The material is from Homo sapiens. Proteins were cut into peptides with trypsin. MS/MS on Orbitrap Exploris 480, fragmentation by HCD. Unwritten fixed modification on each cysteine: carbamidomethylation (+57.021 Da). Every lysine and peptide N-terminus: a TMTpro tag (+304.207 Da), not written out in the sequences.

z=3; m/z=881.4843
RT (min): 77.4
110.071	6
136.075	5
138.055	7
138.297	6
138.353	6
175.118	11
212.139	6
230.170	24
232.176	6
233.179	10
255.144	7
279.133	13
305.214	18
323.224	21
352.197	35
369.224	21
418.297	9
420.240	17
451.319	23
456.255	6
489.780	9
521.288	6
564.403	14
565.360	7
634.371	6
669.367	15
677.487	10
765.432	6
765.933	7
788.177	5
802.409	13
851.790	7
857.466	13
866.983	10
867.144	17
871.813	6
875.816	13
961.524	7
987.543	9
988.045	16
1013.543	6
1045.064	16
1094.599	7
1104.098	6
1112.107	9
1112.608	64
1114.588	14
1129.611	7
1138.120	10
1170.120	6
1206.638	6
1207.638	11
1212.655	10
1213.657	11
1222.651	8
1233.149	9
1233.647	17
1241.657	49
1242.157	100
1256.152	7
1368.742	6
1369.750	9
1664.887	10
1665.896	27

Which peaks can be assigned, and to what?
ion	m/z
y1	175.118
y2-NH3	255.144
intact tag	305.214
y3-NH3	352.197
y3	369.224
b1	420.240
y4	456.255
b6 2+	489.780
b2	521.288
b3	634.371
y6	669.367
b12 2+	765.432
b12 2+ isotope	765.933
precursor-NH3 3+	875.816
b6-NH3	961.524
b16 2+	987.543
b16 2+ isotope	988.045
y21 2+	1112.107
b8-NH3	1129.611
y11	1212.655
y11 isotope	1213.657
y13	1368.742
y13 isotope	1369.750
y16	1664.887

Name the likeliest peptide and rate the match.
- DTLTSRPAQGVVTTLENVSPPR (prob. 99%)

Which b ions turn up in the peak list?
b1, b2, b3, b6, b12 and b16.